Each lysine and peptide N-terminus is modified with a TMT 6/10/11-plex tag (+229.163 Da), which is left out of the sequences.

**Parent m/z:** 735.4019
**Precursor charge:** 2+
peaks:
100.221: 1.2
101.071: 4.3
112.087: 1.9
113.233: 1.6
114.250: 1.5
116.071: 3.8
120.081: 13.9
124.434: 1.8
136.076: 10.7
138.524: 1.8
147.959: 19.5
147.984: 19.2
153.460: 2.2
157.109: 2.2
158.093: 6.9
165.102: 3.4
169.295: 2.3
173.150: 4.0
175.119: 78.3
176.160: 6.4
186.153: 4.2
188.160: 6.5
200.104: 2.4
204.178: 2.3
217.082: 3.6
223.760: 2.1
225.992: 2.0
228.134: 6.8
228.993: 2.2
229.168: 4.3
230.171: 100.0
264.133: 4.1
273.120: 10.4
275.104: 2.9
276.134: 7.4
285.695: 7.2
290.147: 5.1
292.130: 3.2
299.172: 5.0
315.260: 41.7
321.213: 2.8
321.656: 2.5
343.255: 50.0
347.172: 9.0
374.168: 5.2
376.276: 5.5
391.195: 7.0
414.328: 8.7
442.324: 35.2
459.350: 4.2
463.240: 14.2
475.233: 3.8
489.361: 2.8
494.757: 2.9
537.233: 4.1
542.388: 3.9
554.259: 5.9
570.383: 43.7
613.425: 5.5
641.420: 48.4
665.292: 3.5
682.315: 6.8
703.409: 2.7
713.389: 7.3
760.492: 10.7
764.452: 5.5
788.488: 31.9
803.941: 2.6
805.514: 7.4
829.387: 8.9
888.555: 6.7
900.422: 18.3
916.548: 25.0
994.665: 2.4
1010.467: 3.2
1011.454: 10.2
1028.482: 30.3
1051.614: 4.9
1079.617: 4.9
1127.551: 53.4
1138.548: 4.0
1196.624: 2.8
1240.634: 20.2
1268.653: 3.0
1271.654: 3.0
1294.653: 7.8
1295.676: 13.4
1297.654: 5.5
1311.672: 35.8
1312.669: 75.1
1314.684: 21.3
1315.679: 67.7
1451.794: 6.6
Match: LVQAFQYTDR
Certainty: 99%
Modifications: only the fixed ones
Molecular formula: C64[13C]4H105N16[15N]O19
Monoisotopic mass: 1468.7877 Da
From protein: thioredoxin-dependent peroxiredoxin (PRDX4, A0A8C0TRA3)
Organism: Canis lupus
Order not fixed by the main ion series: none
Explained peaks: 101.071 (immonium Q); 112.087 (immonium R-NH3); 120.081 (immonium F); 136.076 (immonium Y); 157.109 (y1-H2O); 158.093 (y1-NH3); 175.119 (y1); 200.104 (internal QA); 217.082 (internal TD); 228.134 (internal VQ); 230.171 (whole tag); 264.133 (internal QY-CO); 273.120 (y2-NH3); 276.134 (internal FQ); 290.147 (y2); 292.130 (internal QY); 299.172 (internal VQA); 315.260 (a1); 343.255 (b1); 347.172 (internal QAF); 374.168 (y3-NH3); 391.195 (y3); 414.328 (a2); 442.324 (b2); 475.233 (internal QAFQ); 537.233 (y4-NH3); 542.388 (a3); 554.259 (y4); 570.383 (b3); 613.425 (a4); 641.420 (b4); 665.292 (y5-NH3); 682.315 (y5); 760.492 (a5); 788.488 (b5); 829.387 (y6); 888.555 (a6); 900.422 (y7); 916.548 (b6); 1010.467 (y8-H2O); 1011.454 (y8-NH3); 1028.482 (y8); 1051.614 (a7); 1079.617 (b7); 1127.551 (y9); 1295.676 (b9)

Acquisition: Organism: Canis lupus familiaris. Sample details: strain: MDCK-II. The digesting enzyme was trypsin. The instrument used was Orbitrap Fusion Lumos.